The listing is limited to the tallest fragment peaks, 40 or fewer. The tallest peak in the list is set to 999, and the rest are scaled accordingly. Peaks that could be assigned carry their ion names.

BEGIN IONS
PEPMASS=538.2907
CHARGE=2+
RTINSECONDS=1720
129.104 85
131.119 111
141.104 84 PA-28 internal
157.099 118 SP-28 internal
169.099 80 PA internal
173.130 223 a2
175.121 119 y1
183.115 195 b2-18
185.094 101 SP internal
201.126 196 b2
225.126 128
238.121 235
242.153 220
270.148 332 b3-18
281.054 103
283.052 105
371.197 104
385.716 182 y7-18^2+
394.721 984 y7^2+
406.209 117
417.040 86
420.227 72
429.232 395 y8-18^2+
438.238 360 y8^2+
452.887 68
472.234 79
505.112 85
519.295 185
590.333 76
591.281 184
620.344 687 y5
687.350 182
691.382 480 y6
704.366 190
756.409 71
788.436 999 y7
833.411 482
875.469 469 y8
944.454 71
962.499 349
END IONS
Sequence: TVSPAKETSR
Estimated confidence: 65%
Other possibilities: TVPSAKETSR (10%); other (25%)
Observed mass: 1074.567 Da

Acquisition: Organism of origin: Homo sapiens. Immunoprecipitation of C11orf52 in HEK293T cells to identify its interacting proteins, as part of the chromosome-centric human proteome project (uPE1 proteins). The sample: strain: HEK293T; material: cells. The proteins were cleaved with trypsin. MS/MS acquired on Orbitrap Fusion Lumos.